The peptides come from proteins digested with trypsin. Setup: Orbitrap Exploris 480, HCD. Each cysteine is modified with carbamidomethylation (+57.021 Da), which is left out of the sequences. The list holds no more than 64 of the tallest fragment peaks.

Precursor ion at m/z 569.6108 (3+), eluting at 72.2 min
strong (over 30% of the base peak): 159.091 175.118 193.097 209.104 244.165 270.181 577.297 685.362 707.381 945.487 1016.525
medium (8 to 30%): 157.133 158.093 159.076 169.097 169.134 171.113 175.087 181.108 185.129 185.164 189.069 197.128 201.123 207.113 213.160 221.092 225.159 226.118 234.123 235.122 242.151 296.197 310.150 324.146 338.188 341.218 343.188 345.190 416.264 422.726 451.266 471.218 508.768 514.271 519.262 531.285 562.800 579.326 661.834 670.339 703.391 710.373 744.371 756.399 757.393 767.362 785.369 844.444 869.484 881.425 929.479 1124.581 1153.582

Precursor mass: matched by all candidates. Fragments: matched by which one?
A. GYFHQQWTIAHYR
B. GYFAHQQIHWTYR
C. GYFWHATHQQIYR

The answer is C.

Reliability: 0.99
Labelled peaks: 158.093 -> y1-NH3, 159.091 -> W immonium, 175.118 -> y1, 181.108 -> int(HA-CO), 193.097 -> a2, 209.104 -> int(HA), 221.092 -> b2, 242.151 -> int(QI), 310.150 -> int(HAT), 324.146 -> int(WH), 338.188 -> y2, 422.726 -> y6++, 451.266 -> y3, 508.768 -> y8++, 577.297 -> y9++, 579.326 -> y4, 661.834 -> y10-NH3++, 670.339 -> y10++, 707.381 -> y5, 844.444 -> y6, 945.487 -> y7, 1016.525 -> y8, 1153.582 -> y9